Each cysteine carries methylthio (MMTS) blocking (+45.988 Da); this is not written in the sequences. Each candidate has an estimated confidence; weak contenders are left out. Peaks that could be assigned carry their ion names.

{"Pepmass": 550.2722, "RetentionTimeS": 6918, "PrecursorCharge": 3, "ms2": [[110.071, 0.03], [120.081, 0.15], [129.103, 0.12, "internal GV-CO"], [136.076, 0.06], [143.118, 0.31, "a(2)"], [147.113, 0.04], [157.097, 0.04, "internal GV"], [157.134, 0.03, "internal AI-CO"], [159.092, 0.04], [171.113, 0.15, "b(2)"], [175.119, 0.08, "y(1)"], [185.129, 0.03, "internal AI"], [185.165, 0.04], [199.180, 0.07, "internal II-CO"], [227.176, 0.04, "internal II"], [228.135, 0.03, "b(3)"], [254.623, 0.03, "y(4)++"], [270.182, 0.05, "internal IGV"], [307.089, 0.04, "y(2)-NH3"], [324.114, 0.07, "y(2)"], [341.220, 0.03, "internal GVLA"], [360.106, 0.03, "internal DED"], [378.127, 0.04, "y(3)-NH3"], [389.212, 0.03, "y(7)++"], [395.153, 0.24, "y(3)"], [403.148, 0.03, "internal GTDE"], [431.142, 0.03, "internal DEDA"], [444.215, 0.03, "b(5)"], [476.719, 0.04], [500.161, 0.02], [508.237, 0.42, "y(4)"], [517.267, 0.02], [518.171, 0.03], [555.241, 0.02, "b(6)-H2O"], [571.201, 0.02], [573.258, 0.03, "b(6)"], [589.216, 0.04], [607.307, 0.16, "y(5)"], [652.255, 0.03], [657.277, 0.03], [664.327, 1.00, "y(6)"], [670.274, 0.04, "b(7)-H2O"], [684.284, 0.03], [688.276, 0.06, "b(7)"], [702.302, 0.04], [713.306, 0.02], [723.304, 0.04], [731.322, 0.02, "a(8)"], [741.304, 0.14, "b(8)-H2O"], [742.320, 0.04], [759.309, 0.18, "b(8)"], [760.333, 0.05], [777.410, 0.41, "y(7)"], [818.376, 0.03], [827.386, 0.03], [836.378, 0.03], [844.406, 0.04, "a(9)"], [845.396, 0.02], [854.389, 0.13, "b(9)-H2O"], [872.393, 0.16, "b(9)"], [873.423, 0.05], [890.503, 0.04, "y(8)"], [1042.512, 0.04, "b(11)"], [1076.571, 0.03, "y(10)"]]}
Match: GLGTDEDAIIGVLACR (99%)
Modified residues: only the fixed ones; Molecular formula: C68H117N19O24S2; Error: -0.8 ppm; Explained intensity: 82%; Bond coverage: 13 of 15; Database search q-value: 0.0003; Source protein: Annexin A4 (Anxa4, P55260); Position in protein: 29-44; Residues the ladder does not order: G1-L2, T4-D5

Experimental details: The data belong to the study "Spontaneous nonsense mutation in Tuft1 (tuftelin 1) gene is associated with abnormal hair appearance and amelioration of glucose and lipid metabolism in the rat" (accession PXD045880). Sample organism: Rattus norvegicus. Conditions of this sample: strain: BXH6 recombinant inbred; material: liver; genotype: wild type. Digested with trypsin. Run on Orbitrap Exploris 480, fragmented with HCD.